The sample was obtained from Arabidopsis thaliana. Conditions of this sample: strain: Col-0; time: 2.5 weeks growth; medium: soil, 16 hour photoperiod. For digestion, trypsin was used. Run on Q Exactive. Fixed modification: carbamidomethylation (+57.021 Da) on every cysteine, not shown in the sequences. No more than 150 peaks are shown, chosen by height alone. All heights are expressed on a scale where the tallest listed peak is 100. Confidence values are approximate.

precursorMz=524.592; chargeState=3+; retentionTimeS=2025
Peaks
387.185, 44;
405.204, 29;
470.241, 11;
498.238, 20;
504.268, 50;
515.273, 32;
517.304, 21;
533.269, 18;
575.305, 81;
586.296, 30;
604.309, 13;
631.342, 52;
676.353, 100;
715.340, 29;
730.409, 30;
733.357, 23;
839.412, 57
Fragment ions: y3-H2O at 387.185, y3 at 405.204, y4 at 504.268, b5-H2O at 515.273, b5 at 533.269, y5 at 575.305, b6-H2O at 586.296, b6 at 604.309, y6 at 676.353, b7-H2O at 715.340, b7 at 733.357, y7 at 839.412
Plausible peptides:
* QFGSLAEYTAVEEK [very strong]
PTMs: none; Molecular formula: C70H106N16O25; Calculated mass: 1570.7515 Da; Explained intensity: 79%; Cleavages seen: 7 of 13; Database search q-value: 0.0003; Observed mass: 1570.754 Da; Order not fixed by the main ion series: Q1-L5, E12-K14